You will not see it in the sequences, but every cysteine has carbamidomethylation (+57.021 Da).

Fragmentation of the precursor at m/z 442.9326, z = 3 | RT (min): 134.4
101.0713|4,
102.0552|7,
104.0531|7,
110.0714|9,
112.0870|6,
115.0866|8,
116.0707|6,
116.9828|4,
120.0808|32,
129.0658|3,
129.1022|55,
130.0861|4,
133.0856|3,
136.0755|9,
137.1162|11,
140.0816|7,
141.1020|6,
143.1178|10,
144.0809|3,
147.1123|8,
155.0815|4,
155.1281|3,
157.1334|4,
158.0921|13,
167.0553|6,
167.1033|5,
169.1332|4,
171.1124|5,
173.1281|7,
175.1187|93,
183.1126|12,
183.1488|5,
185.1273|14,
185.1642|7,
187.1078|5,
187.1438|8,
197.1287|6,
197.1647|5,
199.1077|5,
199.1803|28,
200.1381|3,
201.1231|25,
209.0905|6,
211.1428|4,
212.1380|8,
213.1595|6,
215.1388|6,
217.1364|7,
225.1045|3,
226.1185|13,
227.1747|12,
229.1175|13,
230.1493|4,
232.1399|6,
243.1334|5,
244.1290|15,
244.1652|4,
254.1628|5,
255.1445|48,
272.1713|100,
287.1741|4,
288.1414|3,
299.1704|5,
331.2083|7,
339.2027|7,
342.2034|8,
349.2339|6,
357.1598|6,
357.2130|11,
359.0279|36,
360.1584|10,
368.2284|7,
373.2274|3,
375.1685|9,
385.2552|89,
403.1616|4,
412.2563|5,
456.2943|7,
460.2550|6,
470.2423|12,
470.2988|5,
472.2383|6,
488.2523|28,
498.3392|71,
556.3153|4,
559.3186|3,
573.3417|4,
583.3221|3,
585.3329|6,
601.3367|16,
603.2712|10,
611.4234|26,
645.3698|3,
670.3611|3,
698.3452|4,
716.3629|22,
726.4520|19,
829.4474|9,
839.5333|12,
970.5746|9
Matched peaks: y1 +R (175.1187), y2 +P (272.1713), y3 +I (385.2552), y4 +I (498.3392), y5 +L (611.4234), y6 +D (726.4520), y7 +I (839.5333), y8 +M (970.5746), b2 +LD (229.1175), b3 +K (357.2130), b4 +M (488.2523), b5 +I (601.3367), b6 +D (716.3629), b7 +L (829.4474), y1-NH3 (158.0921), y2-H2O (254.1628), y2-NH3 (255.1445), y3-NH3 (368.2284), b3-H2O (339.2027), b4-H2O (470.2423), b5-H2O (583.3221), a2 (201.1231), a4 (460.2550), a5 (573.3417), int IP-CO (183.1488), int LI-CO (199.1803), int IP (211.1428), int LI (227.1747), int DK (244.1290), int IDL (342.2034), int MID (360.1584), int KMI (373.2274), int DKM (375.1685), Imm-M (104.0531), Imm-R-NH3 (112.0870)
Possible peptides:
#1 LDKMIDLIIPR	near certain, 99%
Modified residues: none | Molecular formula: C60H107N15O16S | Share of listed intensity explained: 61% | Bond coverage: 9 of 10 | From protein: Delta-1-pyrroline-5-carboxylate synthase (ALDH18A1, P54886) | Taxon: Homo sapiens

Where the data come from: Taxon: Homo sapiens. Sample details: material: breast tumour tissue (FFPE) spiked with super-SILAC mix. enzyme=trypsin. Fragmentation by HCD.